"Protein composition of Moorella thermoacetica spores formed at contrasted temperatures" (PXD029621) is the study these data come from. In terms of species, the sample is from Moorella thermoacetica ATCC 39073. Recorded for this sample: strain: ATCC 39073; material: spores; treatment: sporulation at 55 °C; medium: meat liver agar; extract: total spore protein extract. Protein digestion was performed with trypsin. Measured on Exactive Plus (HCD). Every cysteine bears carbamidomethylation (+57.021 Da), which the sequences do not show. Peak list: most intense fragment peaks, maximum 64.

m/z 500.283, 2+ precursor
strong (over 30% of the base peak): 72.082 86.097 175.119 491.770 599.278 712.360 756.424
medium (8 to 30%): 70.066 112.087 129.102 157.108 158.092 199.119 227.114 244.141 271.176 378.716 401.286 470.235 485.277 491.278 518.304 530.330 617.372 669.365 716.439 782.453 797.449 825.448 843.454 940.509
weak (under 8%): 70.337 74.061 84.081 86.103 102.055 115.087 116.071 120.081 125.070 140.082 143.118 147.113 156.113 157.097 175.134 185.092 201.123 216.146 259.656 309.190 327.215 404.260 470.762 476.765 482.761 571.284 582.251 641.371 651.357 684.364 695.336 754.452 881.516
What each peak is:
Imm-L/I 86.097
y1 175.119
parent-NH3++ 491.770
b5 599.278
b6 712.360
y6 756.424
Imm-P 70.066
parent-H2O++ 491.278
y1-H2O 157.108
a7 797.449
b7 825.448
y7 843.454
y3 401.286
y1-NH3 158.092
Imm-R-NH3 112.087
y4 530.330
b2 244.141
b4 470.235
y2-NH3 271.176
y6++ 378.716
b2-NH3 227.114
a5 571.284
b6-NH3 695.336
int(SP-CO) 157.097
b5-NH3 582.251
int(SP) 185.092
a6 684.364
Imm-E 102.055
a2 216.146
ID: RSPEELIR, probability 0.99
PTMs: none
Elemental formula: C42H74N14O14
Cleavages seen: 6 of 7
Protein: Xylose isomerase (Moth_2026, Q2RGW7)
Location: 11-18
Precursor neutral mass: 998.551 Da